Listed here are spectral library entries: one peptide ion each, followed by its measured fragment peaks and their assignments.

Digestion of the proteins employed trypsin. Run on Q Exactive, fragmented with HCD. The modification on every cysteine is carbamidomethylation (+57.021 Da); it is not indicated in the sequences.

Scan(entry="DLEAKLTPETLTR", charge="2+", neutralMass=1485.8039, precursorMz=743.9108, MZ=[817.450, 716.397, 930.531, 201.123, 358.161, 129.103, 229.119, 1058.616, 738.880, 429.198, 200.140, 175.119, 818.441, 1416.352, 1129.664, 1415.974, 670.383, 400.527, 129.417, 373.885, 353.935, 229.413, 234.044, 136.443], I=[100, 76, 71, 62, 60, 55, 54, 41, 41, 35, 34, 29, 27, 26, 26, 25, 23, 22, 21, 20, 19, 19, 18, 18], assignment=["y7", "y6", "y8", "a2", "b3", "", "b2", "y9", "", "b4", "int. AK", "y1", "", "", "y10", "", "b6", "", "", "", "", "", "", ""])
Reliability: secure